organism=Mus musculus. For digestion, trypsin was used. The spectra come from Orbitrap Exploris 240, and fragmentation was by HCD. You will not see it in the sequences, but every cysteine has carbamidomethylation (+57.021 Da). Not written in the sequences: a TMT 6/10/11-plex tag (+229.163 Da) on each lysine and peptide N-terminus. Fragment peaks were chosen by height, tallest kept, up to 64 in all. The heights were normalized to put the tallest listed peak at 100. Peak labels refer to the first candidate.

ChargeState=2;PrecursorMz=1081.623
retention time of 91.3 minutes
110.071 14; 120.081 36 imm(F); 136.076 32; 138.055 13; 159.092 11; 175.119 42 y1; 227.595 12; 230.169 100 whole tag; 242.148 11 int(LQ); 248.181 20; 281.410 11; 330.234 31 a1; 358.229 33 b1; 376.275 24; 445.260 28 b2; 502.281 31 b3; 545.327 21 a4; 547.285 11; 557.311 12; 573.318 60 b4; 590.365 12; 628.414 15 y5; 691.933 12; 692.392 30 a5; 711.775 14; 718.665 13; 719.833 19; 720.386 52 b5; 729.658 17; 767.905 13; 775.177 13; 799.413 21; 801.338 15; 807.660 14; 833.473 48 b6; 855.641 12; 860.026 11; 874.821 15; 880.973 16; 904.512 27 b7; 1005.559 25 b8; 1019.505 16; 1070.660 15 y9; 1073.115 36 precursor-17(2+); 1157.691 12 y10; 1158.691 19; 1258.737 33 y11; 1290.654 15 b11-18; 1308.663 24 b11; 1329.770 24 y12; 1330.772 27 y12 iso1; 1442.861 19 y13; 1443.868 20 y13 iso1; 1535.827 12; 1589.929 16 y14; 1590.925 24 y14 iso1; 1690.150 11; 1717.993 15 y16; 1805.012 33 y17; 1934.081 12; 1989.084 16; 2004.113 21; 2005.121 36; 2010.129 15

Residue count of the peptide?
Its length is 18 residues.

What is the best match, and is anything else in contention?
QSGAFLATSESLILQLVR - high

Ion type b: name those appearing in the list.
b1, b2, b3, b4, b5, b6, b7, b8 and b11.

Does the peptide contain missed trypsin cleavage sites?
No missed sites.

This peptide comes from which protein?
Isochorismatase domain-containing protein 2A (Isoc2a, P85094), residues 153 to 170.